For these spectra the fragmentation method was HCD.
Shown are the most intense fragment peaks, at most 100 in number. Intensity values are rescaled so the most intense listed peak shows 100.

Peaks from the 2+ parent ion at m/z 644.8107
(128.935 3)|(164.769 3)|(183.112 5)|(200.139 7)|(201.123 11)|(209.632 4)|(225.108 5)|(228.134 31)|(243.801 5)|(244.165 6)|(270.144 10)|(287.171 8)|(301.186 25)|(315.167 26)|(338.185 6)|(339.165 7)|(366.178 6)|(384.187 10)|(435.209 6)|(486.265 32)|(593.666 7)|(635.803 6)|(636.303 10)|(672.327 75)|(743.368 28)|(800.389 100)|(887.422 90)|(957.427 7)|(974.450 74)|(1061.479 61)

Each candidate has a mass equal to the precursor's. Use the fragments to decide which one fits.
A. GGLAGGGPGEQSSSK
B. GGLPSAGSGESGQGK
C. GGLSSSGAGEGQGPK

Candidate C, GGLSSSGAGEGQGPK. Matched fragment ions of the b and y series: 2 for A, 3 for B and 11 for C.

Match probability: 99%
Peak assignments: 183.112 LS-H2O internal, 200.139 a3, 201.123 LS internal, 228.134 b3, 244.165 y2, 287.171 a4, 301.186 y3, 315.167 b4, 384.187 b5-H2O, 435.209 y10-H2O^2, 486.265 y5, 635.803 precursor-H2O^2, 636.303 precursor-NH3^2, 672.327 y7, 743.368 y8, 800.389 y9, 887.422 y10, 957.427 y11-NH3, 974.450 y11, 1061.479 y12